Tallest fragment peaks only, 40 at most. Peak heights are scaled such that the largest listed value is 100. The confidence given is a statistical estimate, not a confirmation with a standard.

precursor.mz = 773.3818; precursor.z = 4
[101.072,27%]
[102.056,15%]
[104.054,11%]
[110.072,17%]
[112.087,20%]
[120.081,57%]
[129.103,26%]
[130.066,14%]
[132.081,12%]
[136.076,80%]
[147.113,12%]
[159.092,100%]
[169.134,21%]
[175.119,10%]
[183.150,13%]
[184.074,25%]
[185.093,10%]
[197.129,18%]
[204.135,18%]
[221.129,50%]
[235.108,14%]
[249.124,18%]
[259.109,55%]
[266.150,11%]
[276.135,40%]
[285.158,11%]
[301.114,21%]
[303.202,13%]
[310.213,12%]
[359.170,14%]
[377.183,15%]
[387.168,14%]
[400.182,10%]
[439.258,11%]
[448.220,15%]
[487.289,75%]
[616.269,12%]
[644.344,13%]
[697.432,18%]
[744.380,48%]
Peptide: TFQAPVLEAYAMTEAAHQMTSNPLPSVGK with an M+1 precursor (80%)
Measured neutral mass: 3089.498 Da (M+1 peak)
Annotation: y(1) (147.113) | y(2) (204.135) | y(3) (303.202) | y(5) (487.289) | y(7) (697.432) | b(2) (249.124) | b(3) (377.183) | b(4) (448.220) | b(6) (644.344) | y(1)-H2O (129.103) | b(3)-H2O (359.170) | a(2) (221.129) | int. PV-CO (169.134) | int. PS (185.093) | int. PV (197.129) | int. AY (235.108) | int. FQ (276.135) | int. PVL (310.213) | int. TSNP (400.182) | int. PVLE (439.258) | imm. Q (101.072) | imm. E (102.056) | imm. M (104.054) | imm. H (110.072) | imm. F (120.081) | imm. Y (136.076)

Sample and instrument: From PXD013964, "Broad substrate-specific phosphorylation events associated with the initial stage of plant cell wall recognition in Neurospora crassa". Taxonomy: Neurospora crassa. Recorded for this sample: strain: FGSC 2489; genotype: wild type; medium: Vogel's salts, pre-grown on 2% sucrose; treatment: cellobiose; dose: 0.5%; time: 2 minute. Cleavage enzyme: trypsin. MS/MS acquired on Q Exactive.